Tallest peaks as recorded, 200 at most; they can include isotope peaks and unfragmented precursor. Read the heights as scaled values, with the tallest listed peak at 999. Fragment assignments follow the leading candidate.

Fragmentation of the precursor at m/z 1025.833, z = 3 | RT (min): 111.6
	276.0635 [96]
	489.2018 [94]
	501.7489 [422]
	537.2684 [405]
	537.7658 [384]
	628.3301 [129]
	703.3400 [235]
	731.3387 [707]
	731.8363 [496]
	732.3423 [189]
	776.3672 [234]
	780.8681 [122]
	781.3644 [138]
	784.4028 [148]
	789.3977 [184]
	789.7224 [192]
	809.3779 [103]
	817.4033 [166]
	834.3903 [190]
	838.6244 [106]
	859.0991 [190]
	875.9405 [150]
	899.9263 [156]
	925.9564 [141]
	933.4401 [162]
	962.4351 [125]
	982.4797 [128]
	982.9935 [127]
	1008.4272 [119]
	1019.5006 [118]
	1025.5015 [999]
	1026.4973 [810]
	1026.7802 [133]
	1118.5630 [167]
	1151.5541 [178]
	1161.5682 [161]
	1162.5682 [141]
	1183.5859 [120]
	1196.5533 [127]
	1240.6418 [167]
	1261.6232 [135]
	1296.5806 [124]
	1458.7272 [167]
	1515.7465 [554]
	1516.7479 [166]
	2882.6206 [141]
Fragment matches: internal-C[Carbamidomethyl]D 276.0635, b8++ 501.7489, b9++ 537.2684, b9++ isotope 537.7658, y6 703.3400, b12++ 731.3387, b12++ isotope 731.8363, b12++ 2nd isotope 732.3423, b13++ 780.8681, b13++ isotope 781.3644, b14++ 809.3779, b6 817.4033, y7 834.3903, b16-NH3++ 899.9263, y8 933.4401, y10 1161.5682, y10 isotope 1162.5682, y13 1458.7272, y14 1515.7465, y14 isotope 1516.7479
Interpretation: FRQFTHNAALC[Carbamidomethyl]DVGPTVLDVMGLEC[Carbamidomethyl]PK, probability 90%
Elemental formula: C134H211N37O40S3
Source protein: 2,3-bisphosphoglycerate-independent phosphoglycerate mutase (NEMVEDRAFT_v1g183697, A7RZB7)
Residues the ladder does not order: F1-H6, N7-A8, L10-D12, P15-V17, L18-D19, G22-K27

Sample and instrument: Organism: Nematostella vectensis. The protein sample was treated with trypsin for digestion. Instrument: Q Exactive (fragmentation by HCD).